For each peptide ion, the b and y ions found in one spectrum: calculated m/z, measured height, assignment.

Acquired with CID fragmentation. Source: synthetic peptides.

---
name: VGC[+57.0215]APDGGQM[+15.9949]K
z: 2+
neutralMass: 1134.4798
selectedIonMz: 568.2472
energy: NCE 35
Mz: [294.148,317.128,374.668,388.165,479.228,485.218,490.202,518.713,536.250,600.245,651.277,657.266,748.329,819.367,989.382]
RelativeIntensity: [1,19,3,24,3,3,18,8,23,6,7,2,100,17,2]
annotation: ["y2","b3","y7^2","b4","y4","b5","y9^2","y10^2","y5","b6","y6","b7","y7","y8","b10"]

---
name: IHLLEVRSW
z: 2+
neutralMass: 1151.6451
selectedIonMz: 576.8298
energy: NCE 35
Mz: [205.097,251.150,292.129,364.234,395.216,431.269,448.230,451.758,474.785,477.318,520.288,547.299,606.361,676.341,705.429,789.425,861.531,902.509,948.562]
RelativeIntensity: [6,58,4,51,10,5,11,2,25,12,53,22,12,25,7,97,5,100,7]
annotation: ["y1","b2","y2","b3","y6^2","b7^2","y3","y7^2","b8^2","b4","y8^2","y4","b5","y5","b6","y6","b7","y7","b8"]

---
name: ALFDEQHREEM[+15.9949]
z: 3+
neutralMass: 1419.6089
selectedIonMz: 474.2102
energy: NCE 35
Mz: [185.128,545.217,618.751,675.293]
RelativeIntensity: [5,4,100,2]
annotation: ["b2","y8^2","y9^2","y10^2"]

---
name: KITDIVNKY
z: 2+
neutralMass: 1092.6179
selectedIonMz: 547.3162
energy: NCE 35
Mz: [182.081,242.186,310.176,343.234,424.219,456.779,458.261,523.287,571.345,636.372,670.413,751.398,784.456,852.446,912.551,965.530]
RelativeIntensity: [30,9,100,4,18,7,24,14,21,24,36,9,41,44,29,27]
annotation: ["y1","b2","y2","b3","y3","b8^2","b4","y4","b5","y5","b6","y6","b7","y7","b8","y8"]

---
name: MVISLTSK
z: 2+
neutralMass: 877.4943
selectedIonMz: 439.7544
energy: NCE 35
Mz: [231.116,324.700,335.193,344.200,431.232,448.277,535.309,648.393,747.461]
RelativeIntensity: [34,1,2,5,4,2,15,100,11]
annotation: ["b2","y6^2","y3","b3","b4","y4","y5","y6","y7"]

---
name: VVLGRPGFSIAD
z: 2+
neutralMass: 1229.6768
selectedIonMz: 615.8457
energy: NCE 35
Mz: [199.144,205.082,312.228,405.198,457.266,513.808,516.777,525.351,549.327,552.266,566.311,706.341,826.493,862.442,913.525,919.463,1026.609,1032.547]
RelativeIntensity: [7,6,4,5,3,25,63,33,100,1,5,31,16,3,6,23,21,43]
annotation: ["b2","y2","b3","y4","b9^2","b10^2","y10^2","b5","b11^2","y5","y11^2","y7","b8","y8","b9","y9","b10","y10"]

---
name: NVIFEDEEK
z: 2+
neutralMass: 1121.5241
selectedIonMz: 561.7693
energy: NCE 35
Mz: [214.119,327.203,455.214,474.271,504.748,520.225,603.314,649.268,796.336,909.420,976.426]
RelativeIntensity: [21,23,3,3,2,3,1,7,57,100,1]
annotation: ["b2","b3","y7^2","b4","y8^2","y4","b5","y5","y6","y7","b8"]

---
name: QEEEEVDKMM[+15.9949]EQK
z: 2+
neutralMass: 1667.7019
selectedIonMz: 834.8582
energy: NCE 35
Mz: [258.108,275.171,387.151,404.214,516.194,551.249,577.265,633.255,641.786,645.236,682.290,697.776,706.308,744.305,761.805,770.829,810.385,859.332,925.412,987.427,1024.480,1118.467,1153.523,1265.502,1282.565,1394.545,1411.608,1522.604]
RelativeIntensity: [13,13,9,4,4,17,13,9,17,9,35,13,43,13,35,26,100,22,52,4,35,9,22,9,13,22,13,9]
annotation: ["b2","y2","b3","y3","b4","y4","y9^2","b10^2","y10^2","b5","y5","b11^2","y11^2","b6","b12^2","y12^2","y6","b7","y7","b8","y8","b9","y9","b10","y10","b11","y11","b12"]

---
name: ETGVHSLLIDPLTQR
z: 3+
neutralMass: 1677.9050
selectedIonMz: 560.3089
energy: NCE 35
Mz: [231.098,259.158,303.178,307.685,365.198,404.225,419.227,421.740,475.769,478.282,517.309,524.246,533.282,581.809,614.362,638.351,646.870,688.875,724.362,729.389,837.446,842.473,950.531,955.557,1065.557]
RelativeIntensity: [1,1,6,100,64,26,7,25,30,6,16,20,39,3,86,6,2,3,7,57,16,10,11,1,14]
annotation: ["b2","y4^2","y2","y5^2","y6^2","y3","b8^2","y7^2","b9^2","y8^2","y4","b5","b10^2","b11^2","y5","b12^2","y11^2","b13^2","b7","y6","b8","y7","b9","y8","b10"]

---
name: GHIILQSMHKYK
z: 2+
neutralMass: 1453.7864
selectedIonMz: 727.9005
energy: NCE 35
Mz: [308.172,310.176,375.219,397.205,421.256,438.271,509.269,517.776,534.340,573.316,574.318,575.330,630.860,654.848,662.398,699.390,706.370,749.430,793.403,880.471,921.461,1017.530,1034.545,1145.625,1147.629,1260.713,1308.688]
RelativeIntensity: [49,13,5,4,35,11,4,4,33,16,4,16,29,100,27,13,29,11,33,13,29,27,45,29,56,24,20]
annotation: ["b3","y2","b7^2","y6^2","b4","y3","b9^2","y8^2","b5","b10^2","y9^2","y4","y10^2","b11^2","b6","y11^2","y5","b7","y6","b8","y7","b9","y8","b10","y9","y10","b11"]